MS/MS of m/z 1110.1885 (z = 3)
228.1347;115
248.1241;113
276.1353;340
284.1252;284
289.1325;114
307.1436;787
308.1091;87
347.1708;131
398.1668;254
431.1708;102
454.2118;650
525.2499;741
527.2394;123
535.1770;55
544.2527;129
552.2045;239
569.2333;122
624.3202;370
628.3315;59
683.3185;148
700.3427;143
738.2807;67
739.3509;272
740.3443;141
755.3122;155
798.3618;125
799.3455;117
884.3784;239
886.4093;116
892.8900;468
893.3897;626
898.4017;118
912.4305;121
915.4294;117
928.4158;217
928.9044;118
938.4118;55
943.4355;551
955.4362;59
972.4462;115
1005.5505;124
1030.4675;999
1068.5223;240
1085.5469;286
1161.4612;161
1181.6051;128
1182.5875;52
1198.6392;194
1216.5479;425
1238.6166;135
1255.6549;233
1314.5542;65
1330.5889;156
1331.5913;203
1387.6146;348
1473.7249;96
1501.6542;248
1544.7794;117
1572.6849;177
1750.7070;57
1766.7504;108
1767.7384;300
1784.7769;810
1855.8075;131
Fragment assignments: y2 +C[Carbamidomethyl]K = 307.1436; y3 +F = 454.2118; y4 +A = 525.2499; y5 +V = 624.3202; y6 +D = 739.3509; y7 +F = 886.4093; y8 +G = 943.4355; y9 +S = 1030.4675; y10 +W = 1216.5479; y11 +N = 1330.5889; y12 +G = 1387.6146; y13 +N = 1501.6542; y14 +A = 1572.6849; y16 +PD = 1784.7769; y16(2+) = 892.8900; y17 +A = 1855.8075; y17(2+) = 928.4158; b5 = 544.2527; b7 +GV = 700.3427; b9 +NT = 915.4294; b10 +G = 972.4462; b11 +L = 1085.5469; b12 +I = 1198.6392; b13 +G = 1255.6549; b15 +FA = 1473.7249; b16 +A = 1544.7794; y2-H2O = 289.1325; y16-H2O = 1766.7504; y16-NH3 = 1767.7384; y16-NH3(2+) = 884.3784; b7-NH3 = 683.3185; b9-NH3 = 898.4017; b10-NH3 = 955.4362; b11-NH3 = 1068.5223; b12-NH3 = 1181.6051; b13-NH3 = 1238.6166; int LN = 228.1347; int GFA = 276.1353; int APD = 284.1252; int FC[Carbamidomethyl] = 308.1091; int GFAA = 347.1708; int PDAN = 398.1668; int NC[Carbamidomethyl]GV = 431.1708; int PDANGN = 569.2333; y16(2+) M+1 = 893.3897; y11 M+1 = 1331.5913
Best candidate: GVLNC[Carbamidomethyl]GVNTGLIGFAAPDANGNWSGFDVAFC[Carbamidomethyl]K
Chance of being right: 0.99
Lower-ranked matches: none
Modified residues: carbamidomethylation on C5 and carbamidomethylation on C31 | Molecular formula: C147H218N40O45S2 | Theoretical neutral mass: 3327.5441 Da | Error: -0.1 ppm | Bonds covered: 22 of 31 | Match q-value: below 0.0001 | Protein's organism: Paracoccus denitrificans | Neutral mass: 3327.544 Da | Order not shown by the fragments: G1-C5, G6-V7, N8-T9, F14-A15, P17-D18, C31-K32

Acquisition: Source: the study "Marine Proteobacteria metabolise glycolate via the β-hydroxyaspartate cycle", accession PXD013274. The sample was obtained from Paracoccus denitrificans PD1222. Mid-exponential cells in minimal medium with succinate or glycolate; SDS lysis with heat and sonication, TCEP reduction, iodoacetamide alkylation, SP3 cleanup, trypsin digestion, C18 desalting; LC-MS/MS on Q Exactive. Experimental condition: strain: PD1222; material: cells; time: mid-exponential phase; extract: SDS lysate, tryptic peptides (SP3). The proteins had been digested by trypsin. MS used: Q Exactive.